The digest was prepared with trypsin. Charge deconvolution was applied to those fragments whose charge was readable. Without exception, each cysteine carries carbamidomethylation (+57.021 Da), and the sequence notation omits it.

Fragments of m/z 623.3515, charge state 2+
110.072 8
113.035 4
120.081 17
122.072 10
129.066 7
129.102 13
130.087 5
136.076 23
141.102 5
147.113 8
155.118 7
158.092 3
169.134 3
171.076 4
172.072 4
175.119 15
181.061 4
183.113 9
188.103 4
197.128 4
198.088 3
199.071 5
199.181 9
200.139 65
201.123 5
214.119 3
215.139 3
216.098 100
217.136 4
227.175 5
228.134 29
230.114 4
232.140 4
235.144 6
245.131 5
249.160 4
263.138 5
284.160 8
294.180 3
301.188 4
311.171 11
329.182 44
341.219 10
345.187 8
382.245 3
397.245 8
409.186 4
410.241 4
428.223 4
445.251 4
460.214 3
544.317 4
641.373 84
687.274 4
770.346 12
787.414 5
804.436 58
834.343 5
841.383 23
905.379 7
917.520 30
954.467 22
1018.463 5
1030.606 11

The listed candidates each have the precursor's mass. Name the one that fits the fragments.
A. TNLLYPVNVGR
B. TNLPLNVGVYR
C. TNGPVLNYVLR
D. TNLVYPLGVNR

A.

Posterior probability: 0.99
Marked peaks:
ion	m/z
y1 +R	175.119
y2 +G	232.140
y4 +NV	445.251
y5 +V	544.317
y6 +P	641.373
y7 +Y	804.436
y8 +L	917.520
y9 +L	1030.606
b2 +TN	216.098
b3 +L	329.182
y1-NH3	158.092
y4-NH3	428.223
y7-NH3	787.414
b2-H2O	198.088
b2-NH3	199.071
b3-H2O	311.171
a2	188.103
a3	301.188
int PV-CO	169.134
int PV	197.128
int LL-CO	199.181
int NL-CO	200.139
int VN	214.119
int LL	227.175
int NL	228.134
int NLL	341.219
int PVNV	410.241
Y immonium	136.076